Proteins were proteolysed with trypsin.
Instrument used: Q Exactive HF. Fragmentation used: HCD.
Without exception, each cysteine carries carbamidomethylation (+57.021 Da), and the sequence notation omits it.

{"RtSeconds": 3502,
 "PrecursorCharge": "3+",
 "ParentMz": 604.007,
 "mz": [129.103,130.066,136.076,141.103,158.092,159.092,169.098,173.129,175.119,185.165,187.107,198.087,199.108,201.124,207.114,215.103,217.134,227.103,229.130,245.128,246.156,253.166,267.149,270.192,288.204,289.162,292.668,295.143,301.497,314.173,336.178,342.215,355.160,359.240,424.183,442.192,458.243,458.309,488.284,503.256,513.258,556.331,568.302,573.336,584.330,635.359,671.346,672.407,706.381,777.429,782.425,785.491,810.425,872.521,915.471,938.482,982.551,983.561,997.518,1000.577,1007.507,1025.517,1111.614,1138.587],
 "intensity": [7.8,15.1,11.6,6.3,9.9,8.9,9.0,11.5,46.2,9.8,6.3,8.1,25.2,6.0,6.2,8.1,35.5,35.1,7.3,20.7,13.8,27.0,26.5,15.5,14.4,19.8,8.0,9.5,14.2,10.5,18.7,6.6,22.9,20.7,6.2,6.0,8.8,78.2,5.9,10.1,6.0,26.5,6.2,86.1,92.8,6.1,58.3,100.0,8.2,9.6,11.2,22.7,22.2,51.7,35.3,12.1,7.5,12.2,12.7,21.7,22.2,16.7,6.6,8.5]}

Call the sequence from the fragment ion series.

Neutral precursor mass: 1808.999 Da, from m/z 604.007 at charge 3+.

y ladder, read from the C-terminal end, beginning with water plus a proton (19.018):
y1 175.119: +156.101 = R
y2 246.156: +71.037 = A
y3 359.240: +113.084 = L/I
y4 458.309: +99.069 = V
y5 573.336: +115.027 = D
y6 672.407: +99.071 = V
y7 785.491: +113.084 = L/I
y8 872.521: +87.030 = S
y9 1000.577: +128.056 = Q
Going from the last y ion to the whole peptide (MH+): 809.43 = a gap of unknown composition

The b series is read from the N-terminus and starts from a proton (1.007):
b2 270.192: +269.185 = a gap consistent with L/I + R
b4 584.330: +314.138 = a gap consistent with Q + W
b6 810.425: +226.095 = a gap consistent with E + P
b7 938.482: +128.057 = Q
b8 1025.517: +87.035 = S
b9 1138.587: +113.070 = L/I

Reading, N- to C-terminus: (269.185 Da)(314.138 Da)(226.095 Da)QSLVDVLAR (unresolved stretches are given as masses). L stands for leucine or isoleucine, which have the same mass.

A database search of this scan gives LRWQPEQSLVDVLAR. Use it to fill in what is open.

- LR: calculated 269.185, observed 269.185
- WQ: calculated 314.138, observed 314.138
- PE: calculated 226.095, observed 226.095
Calculated mass 1808.990 Da; observed 1808.999 Da.

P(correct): 99%
Peak annotations: 175.12 (y1), 246.16 (y2), 359.24 (y3), 458.31 (y4), 573.34 (y5), 672.41 (y6), 785.49 (y7), 872.52 (y8), 1000.58 (y9), 270.19 (b2), 584.33 (b4), 292.67 (b4²⁺), 810.43 (b6), 938.48 (b7), 1025.52 (b8), 513.26 (b8²⁺), 1138.59 (b9), 158.09 (y1-NH3), 229.13 (y2-NH3), 342.22 (y3-NH3), 983.56 (y9-NH3), 1111.61 (y10-H2O), 253.17 (b2-NH3), 1007.51 (b8-H2O), 556.33 (a4), 997.52 (a8), 173.13 (int(SL-CO)), 187.11 (int(VD-CO)), 199.11 (int(PE-CO)), 201.12 (int(SL)), 215.10 (int(VD)), 227.10 (int(PE)), 314.17 (int(VDV)), 355.16 (int(QPE)), 442.19 (int(PEQS)), 568.30 (int(RWQP)), 159.09 (W immonium)